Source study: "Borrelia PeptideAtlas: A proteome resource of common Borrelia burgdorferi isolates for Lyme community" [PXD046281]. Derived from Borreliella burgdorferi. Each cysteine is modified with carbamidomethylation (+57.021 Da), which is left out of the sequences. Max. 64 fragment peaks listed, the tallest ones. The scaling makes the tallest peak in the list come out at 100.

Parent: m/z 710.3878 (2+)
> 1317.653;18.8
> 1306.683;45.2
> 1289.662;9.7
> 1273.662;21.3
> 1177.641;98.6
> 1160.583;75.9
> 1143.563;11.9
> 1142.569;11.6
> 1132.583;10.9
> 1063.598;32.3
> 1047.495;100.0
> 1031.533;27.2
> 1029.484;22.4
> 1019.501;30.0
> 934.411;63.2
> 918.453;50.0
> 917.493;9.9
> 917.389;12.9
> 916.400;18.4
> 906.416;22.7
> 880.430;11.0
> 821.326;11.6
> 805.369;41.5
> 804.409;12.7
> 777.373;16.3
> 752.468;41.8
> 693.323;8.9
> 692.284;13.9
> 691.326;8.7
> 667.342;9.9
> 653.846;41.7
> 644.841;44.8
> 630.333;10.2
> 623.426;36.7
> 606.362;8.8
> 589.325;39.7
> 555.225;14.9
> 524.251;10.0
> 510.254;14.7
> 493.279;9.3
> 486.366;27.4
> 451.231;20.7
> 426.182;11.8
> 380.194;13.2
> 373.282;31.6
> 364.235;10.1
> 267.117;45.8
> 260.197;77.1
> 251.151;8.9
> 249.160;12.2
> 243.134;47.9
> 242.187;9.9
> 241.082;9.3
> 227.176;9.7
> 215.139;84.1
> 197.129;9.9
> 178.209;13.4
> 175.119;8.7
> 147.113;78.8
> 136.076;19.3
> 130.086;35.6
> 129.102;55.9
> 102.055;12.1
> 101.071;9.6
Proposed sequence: [+42.0106]-QYEDKN[+0.9840]ILILK
How sure: very high
Modifications: acetylation on the N-terminus and deamidation on N6
Formula: C65H106N14O21
Calculated mass: 1418.7657 Da
Intensity explained: 44%
Bonds covered: 5 of 10
Measured neutral mass: 1418.761 Da
Peaks accounted for: y1 = 147.113; y2 = 260.197; y3 = 373.282; y4 = 486.366; b6 = 821.326; b7 = 934.411; b8 = 1047.495; b8^2 = 524.251; b9 = 1160.583; b10 = 1273.662; y1-H2O = 129.102; y1-NH3 = 130.086; y2-H2O = 242.187; b7-H2O = 916.400; b7-NH3 = 917.389; b8-H2O = 1029.484; b9-H2O = 1142.569; b9-NH3 = 1143.563; a7 = 906.416; a8 = 1019.501; a9 = 1132.583; Q immonium = 101.071; E immonium = 102.055; Y immonium = 136.076